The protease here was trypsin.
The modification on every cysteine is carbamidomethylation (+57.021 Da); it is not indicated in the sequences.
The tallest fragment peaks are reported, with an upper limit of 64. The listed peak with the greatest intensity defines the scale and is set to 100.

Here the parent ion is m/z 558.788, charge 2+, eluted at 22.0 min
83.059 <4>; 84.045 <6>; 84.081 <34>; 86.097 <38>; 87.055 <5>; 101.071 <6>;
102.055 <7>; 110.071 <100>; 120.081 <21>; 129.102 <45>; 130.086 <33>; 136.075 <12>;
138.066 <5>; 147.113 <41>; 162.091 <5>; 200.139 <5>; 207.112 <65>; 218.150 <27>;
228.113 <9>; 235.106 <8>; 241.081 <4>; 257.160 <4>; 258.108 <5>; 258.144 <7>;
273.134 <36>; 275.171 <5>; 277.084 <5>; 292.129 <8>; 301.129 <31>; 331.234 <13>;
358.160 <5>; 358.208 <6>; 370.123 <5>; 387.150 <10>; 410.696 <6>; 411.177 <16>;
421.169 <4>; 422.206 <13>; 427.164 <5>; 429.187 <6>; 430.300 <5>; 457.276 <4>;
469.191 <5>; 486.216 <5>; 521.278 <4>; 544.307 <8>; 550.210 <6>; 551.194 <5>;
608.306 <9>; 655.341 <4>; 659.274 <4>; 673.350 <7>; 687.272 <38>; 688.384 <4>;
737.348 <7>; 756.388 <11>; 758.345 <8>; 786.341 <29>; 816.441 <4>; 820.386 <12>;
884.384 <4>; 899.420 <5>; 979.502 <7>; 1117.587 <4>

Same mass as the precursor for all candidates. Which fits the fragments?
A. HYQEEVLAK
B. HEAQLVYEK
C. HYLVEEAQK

Choice A (HYQEEVLAK).

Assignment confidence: 0.99
Peak labels: 84.045 E-H2O immonium | 84.081 K-NH3 immonium | 86.097 L/I immonium | 101.071 Q immonium | 102.055 E immonium | 110.071 H immonium | 129.102 y1-H2O | 130.086 y1-NH3 | 136.075 Y immonium | 147.113 y1 | 200.139 y2-H2O | 218.150 y2 | 258.108 internal QE | 273.134 a2 | 292.129 internal YQ | 301.129 b2 | 331.234 y3 | 358.160 internal EEV | 387.150 internal QEE | 411.177 b3-H2O | 421.169 internal YQE | 429.187 b3 | 430.300 y4 | 486.216 internal QEEV | 550.210 internal YQEE | 659.274 a5 | 687.272 b5 | 688.384 y6 | 758.345 a6 | 786.341 b6 | 816.441 y7 | 899.420 b7 | 979.502 y8